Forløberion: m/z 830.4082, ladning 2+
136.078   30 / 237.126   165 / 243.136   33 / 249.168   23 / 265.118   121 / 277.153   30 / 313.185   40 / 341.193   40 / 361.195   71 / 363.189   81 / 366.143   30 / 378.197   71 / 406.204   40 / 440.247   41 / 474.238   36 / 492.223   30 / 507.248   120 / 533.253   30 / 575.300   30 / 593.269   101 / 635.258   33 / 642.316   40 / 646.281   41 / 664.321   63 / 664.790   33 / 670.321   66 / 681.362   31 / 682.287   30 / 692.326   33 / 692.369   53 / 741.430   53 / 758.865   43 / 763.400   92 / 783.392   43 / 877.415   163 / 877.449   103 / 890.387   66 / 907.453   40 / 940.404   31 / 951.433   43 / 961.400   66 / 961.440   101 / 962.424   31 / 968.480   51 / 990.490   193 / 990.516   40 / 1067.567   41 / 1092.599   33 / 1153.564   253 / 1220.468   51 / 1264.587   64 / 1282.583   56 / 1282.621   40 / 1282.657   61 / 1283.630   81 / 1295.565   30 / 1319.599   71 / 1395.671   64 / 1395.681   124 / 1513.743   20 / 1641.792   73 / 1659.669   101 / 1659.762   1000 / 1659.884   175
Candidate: TYIEYLNAVTESEK 99%
Molecular formula: C74H114N16O27; Mass error: -1.3 ppm; Cleavages seen: 9 of 13; Protein match: Agrin (Agrn, M0QWP1); Residues: 1862-1875
Assigned peaks:
1153.564 y10
237.126 a2
877.415 y8
1395.681 y12
265.118 b2
507.248 b4
593.269 y5
363.189 y3
378.197 b3
670.321 b5
1264.587 y11-H2O
968.480 b8
951.433 b8-NH3
783.392 b6
642.316 a5
990.516 y9
1282.621 y11
136.078 immonium Y
492.223 y4

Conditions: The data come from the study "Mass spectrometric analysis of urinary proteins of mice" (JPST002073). This one is from Mus musculus. The peptides come from proteins digested with trypsin. The instrument was TripleTOF 5600.